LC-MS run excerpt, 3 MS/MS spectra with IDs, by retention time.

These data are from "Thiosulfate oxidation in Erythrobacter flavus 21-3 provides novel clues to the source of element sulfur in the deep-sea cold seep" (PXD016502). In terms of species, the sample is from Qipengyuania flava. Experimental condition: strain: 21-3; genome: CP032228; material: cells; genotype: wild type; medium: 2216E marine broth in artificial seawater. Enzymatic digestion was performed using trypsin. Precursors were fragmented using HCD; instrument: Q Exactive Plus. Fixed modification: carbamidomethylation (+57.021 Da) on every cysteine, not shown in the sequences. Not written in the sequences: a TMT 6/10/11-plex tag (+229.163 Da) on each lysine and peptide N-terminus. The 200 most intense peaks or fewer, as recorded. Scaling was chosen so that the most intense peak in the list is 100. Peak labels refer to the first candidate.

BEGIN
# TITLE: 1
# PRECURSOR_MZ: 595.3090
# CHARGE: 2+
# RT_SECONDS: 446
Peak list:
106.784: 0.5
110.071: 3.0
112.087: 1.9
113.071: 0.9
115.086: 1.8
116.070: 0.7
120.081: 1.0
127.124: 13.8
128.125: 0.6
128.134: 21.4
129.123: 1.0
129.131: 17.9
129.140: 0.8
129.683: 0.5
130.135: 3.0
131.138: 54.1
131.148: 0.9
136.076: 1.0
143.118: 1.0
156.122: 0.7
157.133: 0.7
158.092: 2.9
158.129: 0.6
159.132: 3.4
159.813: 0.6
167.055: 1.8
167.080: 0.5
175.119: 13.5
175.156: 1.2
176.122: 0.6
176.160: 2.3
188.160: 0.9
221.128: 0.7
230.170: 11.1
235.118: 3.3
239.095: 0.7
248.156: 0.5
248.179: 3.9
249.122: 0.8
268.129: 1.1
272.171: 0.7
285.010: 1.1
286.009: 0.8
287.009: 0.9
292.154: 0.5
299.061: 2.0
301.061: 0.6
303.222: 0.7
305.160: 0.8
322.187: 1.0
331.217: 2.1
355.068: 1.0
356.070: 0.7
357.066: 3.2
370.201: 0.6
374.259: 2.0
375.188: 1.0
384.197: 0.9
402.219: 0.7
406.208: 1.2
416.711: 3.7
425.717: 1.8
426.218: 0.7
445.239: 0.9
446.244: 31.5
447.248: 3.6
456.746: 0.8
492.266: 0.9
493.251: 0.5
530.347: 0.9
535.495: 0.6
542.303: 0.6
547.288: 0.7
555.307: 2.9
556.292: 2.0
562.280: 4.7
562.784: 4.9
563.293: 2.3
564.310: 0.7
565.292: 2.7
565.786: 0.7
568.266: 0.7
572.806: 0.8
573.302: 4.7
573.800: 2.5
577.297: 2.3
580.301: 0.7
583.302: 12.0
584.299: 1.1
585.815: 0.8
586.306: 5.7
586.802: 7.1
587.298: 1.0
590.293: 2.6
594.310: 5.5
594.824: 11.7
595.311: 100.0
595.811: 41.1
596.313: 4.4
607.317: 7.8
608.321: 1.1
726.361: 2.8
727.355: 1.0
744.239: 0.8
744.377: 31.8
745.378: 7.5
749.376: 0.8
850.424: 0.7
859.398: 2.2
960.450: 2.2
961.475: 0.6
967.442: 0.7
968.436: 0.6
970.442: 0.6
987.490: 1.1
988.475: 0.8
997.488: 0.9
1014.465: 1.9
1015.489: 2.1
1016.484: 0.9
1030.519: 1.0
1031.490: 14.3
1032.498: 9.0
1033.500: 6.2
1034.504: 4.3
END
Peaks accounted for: 175.119: y1 | 322.187: y2 | 607.317: y5 | 744.377: y6 | 859.398: y7 | 331.217: b1 | 446.244: b2 | 583.302: b3 | 384.197: b5++ | 158.092: y1-NH3 | 305.160: y2-NH3 | 406.208: y3-NH3 | 590.293: y5-NH3 | 726.361: y6-H2O | 727.355: y6-NH3 | 565.292: b3-H2O | 749.376: b5-H2O | 375.188: b5-H2O++ | 850.424: b6-H2O | 425.717: b6-H2O++ | 997.488: b7-H2O | 303.222: a1 | 555.307: a3 | 586.306: precursor-H2O++ | 586.802: precursor-NH3++ | 595.311: precursor++ | 221.128: TF-CO internal | 235.118: HP internal | 249.122: TF internal | 110.071: Imm-H | 112.087: Imm-R-NH3 | 120.081: Imm-F | 230.170: cleaved tag | 127.124: reporter ion | 128.125: reporter ion | 128.134: reporter ion | 129.131: reporter ion | 129.140: reporter ion | 130.135: reporter ion | 131.138: reporter ion | 131.148: reporter ion | 176.122: y1 13C | 426.218: b6-H2O++ 13C | 447.248: b2 13C | 595.811: precursor++ 13C | 596.313: precursor++ 13C2 | 608.321: y5 13C | 745.378: y6 13C
Top candidate: TDHPSTFR
P(correct): 0.99
Runners-up: nothing close

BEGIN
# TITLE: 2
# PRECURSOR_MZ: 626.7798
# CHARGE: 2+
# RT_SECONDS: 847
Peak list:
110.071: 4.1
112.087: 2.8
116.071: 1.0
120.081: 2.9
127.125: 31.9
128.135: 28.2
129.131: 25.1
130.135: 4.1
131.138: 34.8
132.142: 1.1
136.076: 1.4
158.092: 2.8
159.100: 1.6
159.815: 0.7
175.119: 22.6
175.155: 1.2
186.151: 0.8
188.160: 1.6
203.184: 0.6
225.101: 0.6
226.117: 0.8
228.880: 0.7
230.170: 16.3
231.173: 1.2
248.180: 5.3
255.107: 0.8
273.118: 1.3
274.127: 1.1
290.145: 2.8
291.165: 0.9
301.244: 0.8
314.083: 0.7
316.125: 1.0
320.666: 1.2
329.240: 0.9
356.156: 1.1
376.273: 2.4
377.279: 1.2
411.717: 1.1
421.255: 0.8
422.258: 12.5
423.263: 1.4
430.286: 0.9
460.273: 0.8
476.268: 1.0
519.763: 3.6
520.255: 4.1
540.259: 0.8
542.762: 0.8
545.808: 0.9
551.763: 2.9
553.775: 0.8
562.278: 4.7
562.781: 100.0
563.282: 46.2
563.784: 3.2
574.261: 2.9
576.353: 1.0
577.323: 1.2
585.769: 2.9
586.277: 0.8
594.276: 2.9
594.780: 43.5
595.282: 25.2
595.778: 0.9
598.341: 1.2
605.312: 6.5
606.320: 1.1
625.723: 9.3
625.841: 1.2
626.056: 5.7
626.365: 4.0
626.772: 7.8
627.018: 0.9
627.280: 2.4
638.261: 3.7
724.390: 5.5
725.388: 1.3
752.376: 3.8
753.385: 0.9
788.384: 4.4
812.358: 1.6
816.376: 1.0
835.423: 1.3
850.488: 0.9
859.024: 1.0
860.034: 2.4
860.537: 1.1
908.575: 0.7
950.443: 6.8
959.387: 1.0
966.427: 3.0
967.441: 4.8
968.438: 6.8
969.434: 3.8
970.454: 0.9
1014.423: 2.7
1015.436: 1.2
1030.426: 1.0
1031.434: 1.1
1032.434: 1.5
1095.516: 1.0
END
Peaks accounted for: 175.119: y1 | 290.145: y2 | 540.259: b2 | 816.376: b4 | 158.092: y1-NH3 | 273.118: y2-NH3 | 520.255: y4-CH4SO | 812.358: y6-CH4SO | 476.268: b2-CH4SO | 605.312: b3-CH4SO | 788.384: a4 | 594.780: precursor-CH4SO++ | 112.087: Imm-R-NH3 | 120.081: Imm-F | 136.076: Imm-Y | 230.170: cleaved tag | 127.125: reporter ion | 128.135: reporter ion | 129.131: reporter ion | 130.135: reporter ion | 131.138: reporter ion | 132.142: reporter ion 13C | 231.173: cleaved tag 13C | 595.282: precursor-CH4SO++ 13C | 606.320: b3-CH4SO 13C
Top candidate: M[+15.9949]YEFM[+15.9949]DR
P(correct): 0.90
Runners-up: nothing close

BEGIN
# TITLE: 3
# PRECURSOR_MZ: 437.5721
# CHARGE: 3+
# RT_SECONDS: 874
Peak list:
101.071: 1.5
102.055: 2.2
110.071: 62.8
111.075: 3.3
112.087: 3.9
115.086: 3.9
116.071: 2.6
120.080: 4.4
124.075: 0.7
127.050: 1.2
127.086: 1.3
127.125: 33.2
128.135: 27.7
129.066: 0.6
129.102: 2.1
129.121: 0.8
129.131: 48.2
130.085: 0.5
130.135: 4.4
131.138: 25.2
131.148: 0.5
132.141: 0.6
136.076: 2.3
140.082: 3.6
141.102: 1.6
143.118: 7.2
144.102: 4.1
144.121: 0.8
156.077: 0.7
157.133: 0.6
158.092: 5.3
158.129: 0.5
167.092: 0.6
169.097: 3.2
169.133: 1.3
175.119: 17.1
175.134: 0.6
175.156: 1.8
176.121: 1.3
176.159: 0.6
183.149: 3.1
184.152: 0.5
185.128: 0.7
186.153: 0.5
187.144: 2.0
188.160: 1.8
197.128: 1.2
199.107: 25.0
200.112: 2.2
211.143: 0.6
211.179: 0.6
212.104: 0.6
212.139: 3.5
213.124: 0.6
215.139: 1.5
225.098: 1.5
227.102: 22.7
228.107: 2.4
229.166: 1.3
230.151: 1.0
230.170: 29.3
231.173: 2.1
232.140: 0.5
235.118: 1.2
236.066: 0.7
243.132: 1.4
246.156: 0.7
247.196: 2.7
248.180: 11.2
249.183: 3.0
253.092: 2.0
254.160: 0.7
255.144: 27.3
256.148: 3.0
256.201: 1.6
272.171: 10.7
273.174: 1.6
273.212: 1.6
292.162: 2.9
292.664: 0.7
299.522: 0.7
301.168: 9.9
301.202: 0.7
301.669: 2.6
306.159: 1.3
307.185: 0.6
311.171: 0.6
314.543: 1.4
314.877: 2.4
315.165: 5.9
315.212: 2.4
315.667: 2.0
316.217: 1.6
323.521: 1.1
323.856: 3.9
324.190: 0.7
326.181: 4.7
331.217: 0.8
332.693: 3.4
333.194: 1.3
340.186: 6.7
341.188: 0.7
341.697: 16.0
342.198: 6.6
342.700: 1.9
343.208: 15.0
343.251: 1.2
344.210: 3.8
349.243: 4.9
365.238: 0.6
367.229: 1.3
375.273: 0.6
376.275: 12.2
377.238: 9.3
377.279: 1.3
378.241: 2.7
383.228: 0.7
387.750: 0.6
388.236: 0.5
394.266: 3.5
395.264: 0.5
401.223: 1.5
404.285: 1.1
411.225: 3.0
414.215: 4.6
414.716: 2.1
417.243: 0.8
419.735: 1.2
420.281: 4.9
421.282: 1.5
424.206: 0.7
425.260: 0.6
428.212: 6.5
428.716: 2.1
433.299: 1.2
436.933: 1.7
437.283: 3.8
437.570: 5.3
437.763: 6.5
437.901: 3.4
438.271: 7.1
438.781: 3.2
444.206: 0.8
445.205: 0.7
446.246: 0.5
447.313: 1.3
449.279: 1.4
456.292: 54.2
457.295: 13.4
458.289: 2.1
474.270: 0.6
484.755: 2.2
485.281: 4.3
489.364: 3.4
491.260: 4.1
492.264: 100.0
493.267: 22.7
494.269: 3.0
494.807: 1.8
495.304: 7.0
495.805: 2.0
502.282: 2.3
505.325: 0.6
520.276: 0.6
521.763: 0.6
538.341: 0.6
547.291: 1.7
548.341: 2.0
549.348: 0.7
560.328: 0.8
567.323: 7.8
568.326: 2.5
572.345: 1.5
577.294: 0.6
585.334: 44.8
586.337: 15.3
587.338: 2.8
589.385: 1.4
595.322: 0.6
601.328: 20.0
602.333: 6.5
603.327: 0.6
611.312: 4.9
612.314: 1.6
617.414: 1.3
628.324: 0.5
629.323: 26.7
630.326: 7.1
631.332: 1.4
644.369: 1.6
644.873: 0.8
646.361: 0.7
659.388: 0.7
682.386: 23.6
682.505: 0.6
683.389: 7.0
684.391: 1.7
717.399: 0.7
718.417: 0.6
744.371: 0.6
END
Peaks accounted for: 175.119: y1 | 272.171: y2 | 343.208: y3 | 456.292: y4 | 585.334: y5 | 682.386: y6 | 341.697: y6++ | 377.238: b1 | 492.264: b2 | 629.323: b3 | 315.165: b3++ | 428.212: b5++ | 484.755: b6++ | 520.276: b7++ | 158.092: y1-NH3 | 254.160: y2-H2O | 255.144: y2-NH3 | 326.181: y3-NH3 | 567.323: y5-H2O | 332.693: y6-H2O++ | 401.223: y7-H2O++ | 611.312: b3-H2O | 306.159: b3-H2O++ | 349.243: a1 | 601.328: a3 | 437.570: precursor+++ | 141.102: AP-CO internal | 157.133: LA-CO internal | 169.097: AP internal | 185.128: LA internal | 199.107: PE-CO internal | 215.139: EL-CO internal | 225.098: DH-CO internal | 227.102: PE internal | 235.118: HP internal | 243.132: EL internal | 253.092: DH internal | 340.186: PEL internal | 411.225: PELA internal | 102.055: Imm-E | 110.071: Imm-H | 112.087: Imm-R-NH3 | 120.080: Imm-F | 230.170: cleaved tag | 127.125: reporter ion | 128.135: reporter ion | 129.131: reporter ion | 130.135: reporter ion | 131.138: reporter ion | 131.148: reporter ion | 111.075: Imm-H 13C | 132.141: reporter ion 13C | 176.121: y1 13C | 200.112: PE-CO internal 13C | 228.107: PE internal 13C | 231.173: cleaved tag 13C | 256.148: y2-NH3 13C | 273.174: y2 13C | 315.667: b3++ 13C | 333.194: y6-H2O++ 13C | 341.188: PEL internal 13C | 342.198: y6++ 13C | 342.700: y6++ 13C2 | 344.210: y3 13C | 378.241: b1 13C | 428.716: b5++ 13C | 437.901: precursor+++ 13C | 457.295: y4 13C | 493.267: b2 13C | 494.269: b2 13C2 | 568.326: y5-H2O 13C | 586.337: y5 13C | 587.338: y5 13C2 | 602.333: a3 13C | 612.314: b3-H2O 13C | 630.326: b3 13C | 631.332: b3 13C2 | 683.389: y6 13C | 684.391: y6 13C2
Top candidate: FDHPELAPR
P(correct): 0.99
Runners-up: nothing close